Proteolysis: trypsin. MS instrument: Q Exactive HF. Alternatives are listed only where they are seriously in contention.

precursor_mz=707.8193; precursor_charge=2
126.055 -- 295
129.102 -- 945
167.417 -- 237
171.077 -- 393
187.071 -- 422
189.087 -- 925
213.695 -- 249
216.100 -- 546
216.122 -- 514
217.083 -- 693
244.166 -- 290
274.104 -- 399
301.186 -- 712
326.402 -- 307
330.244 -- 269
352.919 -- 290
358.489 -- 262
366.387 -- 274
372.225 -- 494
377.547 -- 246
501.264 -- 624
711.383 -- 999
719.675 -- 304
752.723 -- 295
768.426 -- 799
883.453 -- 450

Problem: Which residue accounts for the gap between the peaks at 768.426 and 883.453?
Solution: It works out to 115.027, which fits aspartate (D) (residue mass 115.027).

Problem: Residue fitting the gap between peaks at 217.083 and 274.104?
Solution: The two peaks differ by 57.021; this matches glycine (G), residue mass 57.021.

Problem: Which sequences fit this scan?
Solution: SEGEEDGPIEAGPK
Conf.: secure, 99%

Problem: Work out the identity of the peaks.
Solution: 129.102 = y1-H2O, 187.071 = int EG, 189.087 = a2, 217.083 = b2, 244.166 = y2, 274.104 = b3, 301.186 = y3, 372.225 = y4, 501.264 = y5, 768.426 = y8, 883.453 = y9

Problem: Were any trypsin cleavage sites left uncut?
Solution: Zero missed sites.